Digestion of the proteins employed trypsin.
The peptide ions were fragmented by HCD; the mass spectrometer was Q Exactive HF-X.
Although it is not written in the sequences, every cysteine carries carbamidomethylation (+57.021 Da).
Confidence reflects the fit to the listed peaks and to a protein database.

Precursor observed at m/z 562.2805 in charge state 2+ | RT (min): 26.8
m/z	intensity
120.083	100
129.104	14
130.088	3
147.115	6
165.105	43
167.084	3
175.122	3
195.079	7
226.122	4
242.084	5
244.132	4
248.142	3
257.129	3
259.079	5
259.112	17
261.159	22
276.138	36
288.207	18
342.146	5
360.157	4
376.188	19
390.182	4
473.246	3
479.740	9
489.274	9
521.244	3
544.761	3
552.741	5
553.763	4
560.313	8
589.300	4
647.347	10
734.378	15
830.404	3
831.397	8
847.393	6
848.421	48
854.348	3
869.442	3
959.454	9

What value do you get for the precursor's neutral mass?
It is 1122.546 Da, since (m/z − 1.00728) × 2 gives that value.

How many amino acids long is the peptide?
Residue count: 10.

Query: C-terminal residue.
Lysine (K)

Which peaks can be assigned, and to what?
120.083 [imm. F] | 129.104 [y_1-H2O] | 130.088 [y_1-NH3] | 147.115 [y_1] | 244.132 [y_2-NH3] | 248.142 [a_2] | 259.112 [b_2-NH3] | 261.159 [y_2] | 276.138 [b_2] | 360.157 [internal-NSSA] | 376.188 [y_3] | 390.182 [b_3] | 479.740 [y_9-H2O 2+] | 489.274 [y_4] | 553.763 [parent-NH3 2+] | 560.313 [y_5] | 647.347 [y_6] | 734.378 [y_7] | 830.404 [y_8-H2O] | 831.397 [y_8-NH3] | 848.421 [y_8] | 959.454 [y_9-NH3]

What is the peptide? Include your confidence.
FQNSSAIDNK (99%)

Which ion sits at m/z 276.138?
The identity of the m/z 276.138 peak is b_2: the first 2 residues (FQ), charge 1+.

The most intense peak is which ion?
Peak m/z 120.083 -> imm. F: the immonium ion of phenylalanine.